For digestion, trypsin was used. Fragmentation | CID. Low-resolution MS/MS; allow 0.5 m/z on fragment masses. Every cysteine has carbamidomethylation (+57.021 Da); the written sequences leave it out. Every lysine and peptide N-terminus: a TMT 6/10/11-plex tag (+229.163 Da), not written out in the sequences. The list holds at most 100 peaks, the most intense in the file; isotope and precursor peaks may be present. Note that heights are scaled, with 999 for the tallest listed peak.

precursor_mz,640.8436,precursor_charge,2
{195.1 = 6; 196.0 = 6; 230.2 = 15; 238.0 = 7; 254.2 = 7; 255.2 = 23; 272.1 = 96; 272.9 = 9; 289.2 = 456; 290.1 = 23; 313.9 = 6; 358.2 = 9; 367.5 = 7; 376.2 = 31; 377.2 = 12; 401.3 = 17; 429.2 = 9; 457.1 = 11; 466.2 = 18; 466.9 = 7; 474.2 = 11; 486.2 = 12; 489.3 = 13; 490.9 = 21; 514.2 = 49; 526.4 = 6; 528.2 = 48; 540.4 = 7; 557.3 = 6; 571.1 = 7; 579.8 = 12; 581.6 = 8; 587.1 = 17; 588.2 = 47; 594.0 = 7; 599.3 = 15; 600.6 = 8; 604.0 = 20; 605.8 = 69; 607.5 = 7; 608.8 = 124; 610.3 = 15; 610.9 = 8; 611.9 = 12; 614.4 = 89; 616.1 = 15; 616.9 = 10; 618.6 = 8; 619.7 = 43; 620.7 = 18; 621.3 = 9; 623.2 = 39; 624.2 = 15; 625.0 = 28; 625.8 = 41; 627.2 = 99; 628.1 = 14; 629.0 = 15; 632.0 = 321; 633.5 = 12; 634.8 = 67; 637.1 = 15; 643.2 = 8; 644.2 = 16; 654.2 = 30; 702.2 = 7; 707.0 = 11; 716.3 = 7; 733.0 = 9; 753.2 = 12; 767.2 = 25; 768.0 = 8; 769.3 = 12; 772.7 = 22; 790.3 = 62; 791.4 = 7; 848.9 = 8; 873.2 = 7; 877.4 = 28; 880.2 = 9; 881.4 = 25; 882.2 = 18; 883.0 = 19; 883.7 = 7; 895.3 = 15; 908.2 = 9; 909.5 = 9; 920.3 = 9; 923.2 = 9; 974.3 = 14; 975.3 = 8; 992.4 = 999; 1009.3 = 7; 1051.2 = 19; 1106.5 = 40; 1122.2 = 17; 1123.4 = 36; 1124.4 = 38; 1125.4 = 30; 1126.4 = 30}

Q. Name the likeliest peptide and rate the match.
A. GNLIYSDNR
Certainty: 99%

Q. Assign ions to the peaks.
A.
ion	m/z
y2-NH3	272.1
y2	289.2
b3	514.2
b4	627.2
b4 M+1	628.1
prec-H2O^2	632.0
y5	654.2
y6	767.2
y6 M+1	768.0
b5	790.3
b5 M+1	791.4
b6	877.4
b7	992.4
b8	1106.5

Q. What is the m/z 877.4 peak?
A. The peak at m/z 877.4 is b6: the first 6 residues (GNLIYS), charge 1+.